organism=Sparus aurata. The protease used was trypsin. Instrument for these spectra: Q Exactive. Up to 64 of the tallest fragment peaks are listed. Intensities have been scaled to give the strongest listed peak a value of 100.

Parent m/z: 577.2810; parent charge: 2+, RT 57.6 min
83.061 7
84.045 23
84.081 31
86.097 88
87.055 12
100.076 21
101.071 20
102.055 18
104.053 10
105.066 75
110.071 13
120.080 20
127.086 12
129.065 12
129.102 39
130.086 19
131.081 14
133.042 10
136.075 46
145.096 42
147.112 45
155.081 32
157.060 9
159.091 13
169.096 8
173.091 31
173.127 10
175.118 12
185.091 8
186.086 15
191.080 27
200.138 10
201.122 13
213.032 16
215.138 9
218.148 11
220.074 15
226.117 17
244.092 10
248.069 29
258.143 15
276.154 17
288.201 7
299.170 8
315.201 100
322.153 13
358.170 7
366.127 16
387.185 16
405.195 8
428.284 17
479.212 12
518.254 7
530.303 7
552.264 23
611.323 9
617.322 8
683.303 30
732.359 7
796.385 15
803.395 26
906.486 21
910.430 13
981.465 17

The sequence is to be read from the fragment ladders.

A neutral mass of 1152.547 Da follows from the precursor at m/z 577.2810 with charge 2+.

Beginning at water plus a proton (19.018), read the y ions from the C-terminus:
y1 147.112: +128.094 = K
y2 276.154: +129.042 = E
y3 405.195: +129.041 = E
y4 552.264: +147.069 = F
y5 683.303: +131.039 = M
y6 796.385: +113.082 = L/I
y7 910.430: +114.045 = N
y8 981.465: +71.035 = A
From the last y ion up to MH+: 172.09 = tentatively A + T, order unknown

Starting from a proton (1.007), the b series reads from the N-terminus:
b2 173.091: +172.084 = tentatively A + T, order unknown
b4 358.170: +185.079 = tentatively A + N, or G + Q, order unknown

Together the steps give [172.084 Da]ANLMFEEK, with each open stretch written as its mass. Read L as L or I.

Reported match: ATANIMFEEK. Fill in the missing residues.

AT weighs 172.085, for the gap of 172.084.
Peptide mass: 1152.549 Da (calculated).

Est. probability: 99%
Peak identities: 84.05 imm(E-18), 84.08 imm(K-17), 86.10 imm(L/I), 87.06 imm(N), 102.06 imm(E), 104.05 imm(M), 120.08 imm(F), 129.10 y1-18, 130.09 y1-17, 145.10 a2, 147.11 y1, 155.08 b2-18, 173.09 b2, 226.12 b3-18, 258.14 y2-18, 276.15 y2, 299.17 int(ANI), 358.17 b4, 387.19 y3-18, 405.20 y3, 552.26 y4, 683.30 y5, 796.39 y6, 910.43 y7, 981.47 y8